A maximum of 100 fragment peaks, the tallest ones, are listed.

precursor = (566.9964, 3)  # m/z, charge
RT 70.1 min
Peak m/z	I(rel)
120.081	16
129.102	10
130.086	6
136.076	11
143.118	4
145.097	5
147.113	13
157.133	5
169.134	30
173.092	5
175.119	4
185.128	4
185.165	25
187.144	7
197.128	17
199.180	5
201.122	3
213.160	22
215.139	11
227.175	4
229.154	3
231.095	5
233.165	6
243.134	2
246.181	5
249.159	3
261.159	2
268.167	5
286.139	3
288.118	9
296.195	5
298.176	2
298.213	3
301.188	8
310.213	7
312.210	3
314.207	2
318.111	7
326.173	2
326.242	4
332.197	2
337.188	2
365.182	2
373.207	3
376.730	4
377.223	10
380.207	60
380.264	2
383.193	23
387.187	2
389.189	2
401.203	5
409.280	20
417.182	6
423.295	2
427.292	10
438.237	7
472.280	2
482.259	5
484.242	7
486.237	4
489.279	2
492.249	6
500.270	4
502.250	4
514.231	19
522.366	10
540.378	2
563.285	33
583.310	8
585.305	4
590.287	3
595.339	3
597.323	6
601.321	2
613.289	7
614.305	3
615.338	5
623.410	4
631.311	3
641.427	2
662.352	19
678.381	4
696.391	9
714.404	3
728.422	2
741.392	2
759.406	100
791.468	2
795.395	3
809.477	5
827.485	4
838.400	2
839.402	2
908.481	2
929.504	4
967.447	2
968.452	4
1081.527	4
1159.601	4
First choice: VIITITEGIPVADMVK
Confidence: 0.99
Alternatives: none
Error: +2.1 ppm
Measured neutral mass: 1697.967 Da
Residues the ladder does not order: V1-I2
Peaks accounted for: 147.113: y1, 246.181: y2, 377.223: y3, 492.249: y4, 563.285: y5, 662.352: y6, 759.406: y7, 380.207: y7^2+, 929.504: y9, 1159.601: y11, 213.160: b2, 326.242: b3, 427.292: b4, 540.378: b5, 641.427: b6, 827.485: b8, 129.102: y1-H2O, 130.086: y1-NH3, 229.154: y2-NH3, 741.392: y7-H2O, 409.280: b4-H2O, 522.366: b5-H2O, 623.410: b6-H2O, 809.477: b8-H2O, 185.165: a2, 169.134: internal PV-CO, 187.144: internal IT-CO, 197.128: internal PV, 199.180: internal II-CO, 215.139: internal IT, 227.175: internal II, 231.095: internal TE, 268.167: internal GIP, 286.139: internal VAD, 288.118: internal TEG, 310.213: internal IPV, 318.111: internal ADM, 383.193: internal PVAD, 401.203: internal ITEG, 417.182: internal VADM, 514.231: internal PVADM

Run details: The biological material was derived from Maribacter sp. MAR_2009_72. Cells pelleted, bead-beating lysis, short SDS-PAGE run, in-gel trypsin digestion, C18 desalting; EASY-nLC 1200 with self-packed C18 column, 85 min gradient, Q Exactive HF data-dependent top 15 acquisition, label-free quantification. Cleavage enzyme: trypsin. Spectra were acquired by HCD fragmentation; the instrument was Q Exactive HF.